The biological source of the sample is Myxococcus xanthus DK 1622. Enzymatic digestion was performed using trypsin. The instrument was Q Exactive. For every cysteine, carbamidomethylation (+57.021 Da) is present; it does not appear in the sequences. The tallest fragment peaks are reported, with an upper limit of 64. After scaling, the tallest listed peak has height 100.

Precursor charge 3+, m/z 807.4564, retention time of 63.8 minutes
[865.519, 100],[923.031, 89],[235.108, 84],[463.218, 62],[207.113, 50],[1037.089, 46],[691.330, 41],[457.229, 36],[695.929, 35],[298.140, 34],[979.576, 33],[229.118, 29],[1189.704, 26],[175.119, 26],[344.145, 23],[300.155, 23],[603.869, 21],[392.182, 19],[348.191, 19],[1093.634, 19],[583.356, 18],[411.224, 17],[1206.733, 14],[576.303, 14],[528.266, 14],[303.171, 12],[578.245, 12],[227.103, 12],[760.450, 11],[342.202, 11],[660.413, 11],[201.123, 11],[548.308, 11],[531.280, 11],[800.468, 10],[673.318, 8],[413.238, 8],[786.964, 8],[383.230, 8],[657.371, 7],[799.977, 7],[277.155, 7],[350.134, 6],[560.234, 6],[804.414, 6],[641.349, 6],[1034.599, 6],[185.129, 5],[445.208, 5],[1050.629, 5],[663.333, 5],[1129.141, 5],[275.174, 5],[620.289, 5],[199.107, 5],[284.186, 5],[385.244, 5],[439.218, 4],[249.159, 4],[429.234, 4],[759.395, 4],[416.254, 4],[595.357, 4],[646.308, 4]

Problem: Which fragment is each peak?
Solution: 175.119 y1, 583.356 y5, 1206.733 y11, 603.869 y11^2+, 660.413 y12^2+, 695.929 y13^2+, 760.450 y14^2+, 865.519 y16^2+, 923.031 y17^2+, 979.576 y18^2+, 1037.089 y19^2+, 1093.634 y20^2+, 1129.141 y21^2+, 235.108 b2, 348.191 b3, 463.218 b4, 576.303 b5, 691.330 b6, 804.414 b7, 1189.704 y11-NH3, 595.357 y11-NH3^2+, 799.977 y15-H2O^2+, 800.468 y15-NH3^2+, 445.208 b4-H2O, 673.318 b6-H2O, 207.113 a2, 548.308 a5, 663.333 a6, 185.129 int AL, 199.107 int PT, 201.123 int TV, 227.103 int PE, 229.118 int LD, 298.140 int PEA, 300.155 int ALD, 342.202 int LDL, 344.145 int DLD, 383.230 int ALPT, 411.224 int IPEA, 413.238 int ALDL, 457.229 int LDLD

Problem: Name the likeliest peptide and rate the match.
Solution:
  YALDLDIPEALPTVVARPPTLR [almost certain]

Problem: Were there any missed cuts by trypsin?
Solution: None were missed.